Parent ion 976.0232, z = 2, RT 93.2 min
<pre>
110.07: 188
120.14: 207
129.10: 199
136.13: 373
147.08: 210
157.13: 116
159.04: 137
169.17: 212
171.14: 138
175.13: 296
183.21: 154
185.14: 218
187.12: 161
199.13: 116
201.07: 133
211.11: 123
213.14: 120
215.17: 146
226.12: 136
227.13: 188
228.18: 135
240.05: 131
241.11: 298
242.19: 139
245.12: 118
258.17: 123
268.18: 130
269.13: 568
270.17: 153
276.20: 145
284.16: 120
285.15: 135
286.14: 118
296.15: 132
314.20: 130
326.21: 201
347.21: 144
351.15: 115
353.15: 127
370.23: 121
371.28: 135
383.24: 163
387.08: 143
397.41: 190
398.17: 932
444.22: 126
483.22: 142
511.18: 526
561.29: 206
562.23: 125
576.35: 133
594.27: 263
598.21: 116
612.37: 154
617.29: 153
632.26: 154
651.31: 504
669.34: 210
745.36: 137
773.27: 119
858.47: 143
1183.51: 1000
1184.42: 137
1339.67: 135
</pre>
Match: [Delta:H(2)C(2)]-IEELTGVPIDIISTGPDR - 90%
PTMs: an acetaldehyde adduct on the N-terminus | Monoisotopic mass: 1950.0310 Da | Precursor mass error: +0.4 ppm | Bond coverage: 12 of 17 | Observed mass: 1950.032 Da | Residues the ladder does not order: I1-E2, P8-D10, S13-T14, P16-D17
Fragment assignments:
y11: 1183.51
b3: 398.17
b2: 269.13
b4: 511.18
b6-H2O: 651.31
a2: 241.11
y1: 175.13
b5-H2O: 594.27
b6: 669.34
b5: 612.37
y6: 632.26
y8: 858.47
y3: 387.08
a4: 483.22
y7: 745.36
y11 iso1: 1184.42
y13: 1339.67
y4: 444.22
a3 or y3-NH3: 370.23
y1-H2O: 157.13

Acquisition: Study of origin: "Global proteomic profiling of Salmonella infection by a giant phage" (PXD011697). Sample from Salmonella phage SPN3US. The sample: material: cells; medium: M9CA medium with glucose. Digest: trypsin. MS/MS acquired on Orbitrap Fusion Lumos. Fragment masses are of low resolution, good to about 0.5 m/z.